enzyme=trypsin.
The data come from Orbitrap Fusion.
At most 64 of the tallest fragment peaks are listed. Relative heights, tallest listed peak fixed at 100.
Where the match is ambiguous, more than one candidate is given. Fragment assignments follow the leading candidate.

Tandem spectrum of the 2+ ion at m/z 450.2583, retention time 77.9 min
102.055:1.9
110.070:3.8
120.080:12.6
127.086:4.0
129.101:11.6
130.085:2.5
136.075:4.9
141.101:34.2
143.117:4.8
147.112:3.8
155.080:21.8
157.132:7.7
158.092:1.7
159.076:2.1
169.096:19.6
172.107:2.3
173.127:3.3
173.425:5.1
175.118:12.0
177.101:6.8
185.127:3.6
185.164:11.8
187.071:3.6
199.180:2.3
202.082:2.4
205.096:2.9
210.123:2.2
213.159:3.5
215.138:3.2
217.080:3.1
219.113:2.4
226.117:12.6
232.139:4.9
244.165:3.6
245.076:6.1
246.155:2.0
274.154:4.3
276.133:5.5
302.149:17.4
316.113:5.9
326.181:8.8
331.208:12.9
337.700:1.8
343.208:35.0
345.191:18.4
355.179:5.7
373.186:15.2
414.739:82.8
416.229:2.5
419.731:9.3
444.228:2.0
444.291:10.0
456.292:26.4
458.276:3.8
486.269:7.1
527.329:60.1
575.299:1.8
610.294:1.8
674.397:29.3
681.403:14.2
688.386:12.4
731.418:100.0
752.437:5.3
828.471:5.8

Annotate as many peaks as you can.
175.118,y1+
246.155,y2+
343.208,y3+
456.292,y4+
527.329,y5+
674.397,y6+
337.700,y6++
731.418,y7+
828.471,y8+
414.739,y8++
169.096,b2+
226.117,b3+
373.186,b4+
158.092,y1-NH3+
326.181,y3-NH3+
355.179,b4-H2O+
141.101,a2+
345.191,a4+
127.086,int PG-CO
155.080,int PG
157.132,int AL-CO
177.101,int GF-CO
185.127,int AL
205.096,int GF
219.113,int FA
276.133,int GFA
302.149,int PGF
486.269,int PGFAL
120.080,Imm-F

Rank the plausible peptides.
APGFALPAR
How sure: 99%
Not ruled out: -